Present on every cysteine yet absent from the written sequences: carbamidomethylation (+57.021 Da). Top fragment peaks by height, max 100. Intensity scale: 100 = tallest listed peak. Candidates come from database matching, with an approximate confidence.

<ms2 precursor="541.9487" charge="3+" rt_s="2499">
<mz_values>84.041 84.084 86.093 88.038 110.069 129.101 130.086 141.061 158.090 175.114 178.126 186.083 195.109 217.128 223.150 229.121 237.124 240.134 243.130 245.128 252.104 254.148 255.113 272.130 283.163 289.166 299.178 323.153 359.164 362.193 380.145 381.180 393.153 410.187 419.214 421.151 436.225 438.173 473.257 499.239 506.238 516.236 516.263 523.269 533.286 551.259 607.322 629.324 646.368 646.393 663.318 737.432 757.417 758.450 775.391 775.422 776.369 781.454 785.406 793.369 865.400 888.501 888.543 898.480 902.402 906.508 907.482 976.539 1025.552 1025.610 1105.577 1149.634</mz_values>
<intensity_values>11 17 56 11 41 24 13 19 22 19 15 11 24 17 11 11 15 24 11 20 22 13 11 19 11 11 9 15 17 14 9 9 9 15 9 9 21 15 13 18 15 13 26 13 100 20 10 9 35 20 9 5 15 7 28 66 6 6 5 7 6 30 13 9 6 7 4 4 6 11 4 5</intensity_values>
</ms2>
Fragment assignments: [(175.114, "y1"), (289.166, "y2"), (436.225, "y3"), (533.286, "y4"), (646.368, "y5"), (775.422, "y6"), (888.501, "y7"), (1025.552, "y8"), (663.318, "y11++"), (186.083, "b2"), (299.178, "b3"), (272.130, "y2-NH3"), (419.214, "y3-NH3"), (516.263, "y4-NH3"), (629.324, "y5-NH3"), (757.417, "y6-H2O"), (158.090, "a2"), (229.121, "internal-LD"), (243.130, "internal-IE"), (245.128, "internal-PF"), (438.173, "internal-DANH"), (86.093, "L/I immonium"), (88.038, "D immonium"), (110.069, "H immonium")]
Putative IDs:
1) NALDANHIEIPFNR - confident, 99%
Formula: C71H110N22O22 | Calculated monoisotopic mass: 1622.8165 Da | Error: +4.8 ppm | Matched intensity: 49% | Cleavages seen: 10 of 13 | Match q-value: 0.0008 | Organism: Helicobacter pylori | Precursor neutral mass: 1622.824 Da

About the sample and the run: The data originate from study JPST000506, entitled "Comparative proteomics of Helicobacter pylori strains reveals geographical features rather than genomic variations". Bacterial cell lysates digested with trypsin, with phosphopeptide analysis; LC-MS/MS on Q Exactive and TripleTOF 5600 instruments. The enzyme used for digestion was trypsin.